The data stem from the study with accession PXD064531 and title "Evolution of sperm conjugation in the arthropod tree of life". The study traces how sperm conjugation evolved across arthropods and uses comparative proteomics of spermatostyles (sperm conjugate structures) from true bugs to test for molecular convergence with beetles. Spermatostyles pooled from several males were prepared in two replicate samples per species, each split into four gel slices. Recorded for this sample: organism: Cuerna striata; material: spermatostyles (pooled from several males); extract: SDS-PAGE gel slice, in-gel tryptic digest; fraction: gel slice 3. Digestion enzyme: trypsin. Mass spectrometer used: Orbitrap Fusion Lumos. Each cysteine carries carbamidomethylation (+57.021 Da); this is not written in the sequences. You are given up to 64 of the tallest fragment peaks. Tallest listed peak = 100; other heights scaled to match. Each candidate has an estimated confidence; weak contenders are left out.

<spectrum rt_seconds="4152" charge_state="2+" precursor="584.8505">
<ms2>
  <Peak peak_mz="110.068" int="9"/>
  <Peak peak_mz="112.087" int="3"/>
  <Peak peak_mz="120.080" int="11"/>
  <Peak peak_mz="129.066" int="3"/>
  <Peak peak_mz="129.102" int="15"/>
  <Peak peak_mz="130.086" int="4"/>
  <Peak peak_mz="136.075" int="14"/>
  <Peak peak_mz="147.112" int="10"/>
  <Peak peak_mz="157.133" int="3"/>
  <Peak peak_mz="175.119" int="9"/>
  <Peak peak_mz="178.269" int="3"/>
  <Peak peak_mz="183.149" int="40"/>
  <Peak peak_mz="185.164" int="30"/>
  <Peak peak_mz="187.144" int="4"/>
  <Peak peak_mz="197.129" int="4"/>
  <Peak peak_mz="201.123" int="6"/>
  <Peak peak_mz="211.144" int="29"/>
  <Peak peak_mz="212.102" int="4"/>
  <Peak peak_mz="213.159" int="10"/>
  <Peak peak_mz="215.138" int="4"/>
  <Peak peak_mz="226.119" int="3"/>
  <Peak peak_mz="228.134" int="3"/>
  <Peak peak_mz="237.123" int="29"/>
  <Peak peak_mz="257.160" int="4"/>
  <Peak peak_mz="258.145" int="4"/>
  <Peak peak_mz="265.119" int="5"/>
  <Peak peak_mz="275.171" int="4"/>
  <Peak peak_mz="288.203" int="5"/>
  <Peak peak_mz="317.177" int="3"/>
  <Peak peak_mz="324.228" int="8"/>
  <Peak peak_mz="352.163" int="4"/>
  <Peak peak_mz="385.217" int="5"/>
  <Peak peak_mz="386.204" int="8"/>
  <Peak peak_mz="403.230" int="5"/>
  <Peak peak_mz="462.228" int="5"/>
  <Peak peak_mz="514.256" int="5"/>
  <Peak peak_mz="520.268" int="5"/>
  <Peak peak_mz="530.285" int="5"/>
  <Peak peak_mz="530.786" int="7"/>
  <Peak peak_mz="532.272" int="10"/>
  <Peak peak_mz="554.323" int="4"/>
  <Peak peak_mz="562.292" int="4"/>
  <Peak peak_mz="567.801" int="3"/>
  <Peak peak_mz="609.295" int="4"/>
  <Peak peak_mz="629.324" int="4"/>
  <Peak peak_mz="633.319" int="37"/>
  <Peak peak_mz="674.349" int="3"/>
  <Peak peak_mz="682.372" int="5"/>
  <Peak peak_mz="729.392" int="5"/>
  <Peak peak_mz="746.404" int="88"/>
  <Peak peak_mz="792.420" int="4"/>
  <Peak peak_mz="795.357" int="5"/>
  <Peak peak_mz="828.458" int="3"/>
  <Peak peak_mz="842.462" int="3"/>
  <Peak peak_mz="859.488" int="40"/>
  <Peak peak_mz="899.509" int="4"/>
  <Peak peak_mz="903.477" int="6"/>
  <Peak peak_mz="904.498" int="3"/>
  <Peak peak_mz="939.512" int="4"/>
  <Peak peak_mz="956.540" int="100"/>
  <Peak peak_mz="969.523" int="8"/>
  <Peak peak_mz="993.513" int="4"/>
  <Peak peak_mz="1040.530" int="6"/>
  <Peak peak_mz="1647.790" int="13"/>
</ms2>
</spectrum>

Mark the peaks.
- y1, 147.112
- y2, 275.171
- y3, 403.230
- y4, 532.272
- y5, 633.319
- y6, 746.404
- y7, 859.488
- y8, 956.540
- b2, 213.159
- y1-H2O, 129.102
- y1-NH3, 130.086
- y2-H2O, 257.160
- y2-NH3, 258.145
- y3-H2O, 385.217
- y3-NH3, 386.204
- y4-H2O, 514.256
- y7-NH3, 842.462
- y8-NH3, 939.512
- a2, 185.164
- LP-CO internal, 183.149
- LT-CO internal, 187.144
- LT-H2O internal, 197.129
- LP internal, 211.144
- LT internal, 215.138
- LPL internal, 324.228
- PLLTEQ internal, 682.372

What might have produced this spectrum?
  VLPLLTEQQK, probability 99%

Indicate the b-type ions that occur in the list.
b2.

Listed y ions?
y1, y2, y3, y4, y5, y6, y7 and y8.